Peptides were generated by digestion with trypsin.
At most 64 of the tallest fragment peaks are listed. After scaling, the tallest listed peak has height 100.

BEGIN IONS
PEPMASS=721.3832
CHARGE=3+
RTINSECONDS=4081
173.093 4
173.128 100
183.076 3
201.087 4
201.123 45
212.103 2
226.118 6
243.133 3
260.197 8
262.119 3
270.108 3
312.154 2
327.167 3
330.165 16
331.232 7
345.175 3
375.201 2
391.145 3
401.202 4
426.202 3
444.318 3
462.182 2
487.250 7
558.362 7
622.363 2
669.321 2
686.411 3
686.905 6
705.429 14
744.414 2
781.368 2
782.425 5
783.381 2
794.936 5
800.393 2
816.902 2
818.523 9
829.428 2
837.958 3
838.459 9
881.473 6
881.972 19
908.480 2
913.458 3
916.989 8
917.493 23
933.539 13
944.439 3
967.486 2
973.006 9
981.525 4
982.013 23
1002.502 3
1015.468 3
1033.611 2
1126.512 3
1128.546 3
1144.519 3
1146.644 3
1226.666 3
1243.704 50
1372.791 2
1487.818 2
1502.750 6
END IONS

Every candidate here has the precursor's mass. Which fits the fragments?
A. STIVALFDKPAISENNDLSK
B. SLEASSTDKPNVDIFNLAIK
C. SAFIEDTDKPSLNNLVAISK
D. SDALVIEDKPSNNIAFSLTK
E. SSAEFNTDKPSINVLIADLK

Answer: B
Matched b and y ion counts: 0 for A, 18 for B, 0 for C, 0 for D and 1 for E.

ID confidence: high
Annotated peaks:
- 260.197: y2
- 331.232: y3
- 444.318: y4
- 558.362: y5
- 705.429: y6
- 818.523: y7
- 933.539: y8
- 1146.644: y10
- 1243.704: y11
- 622.363: y11^2+
- 686.411: y12^2+
- 837.958: y15^2+
- 881.473: y16^2+
- 916.989: y17^2+
- 981.525: y18^2+
- 201.123: b2
- 330.165: b3
- 401.202: b4
- 1226.666: y11-NH3
- 908.480: y17-NH3^2+
- 973.006: y18-NH3^2+
- 312.154: b3-H2O
- 173.128: a2
- 173.093: internal EA-CO
- 183.076: internal EA-H2O
- 201.087: internal EA
- 212.103: internal PN
- 243.133: internal LE
- 262.119: internal FN
- 327.167: internal TDK-H2O
- 345.175: internal TDK
- 375.201: internal IFN
- 391.145: internal SSTD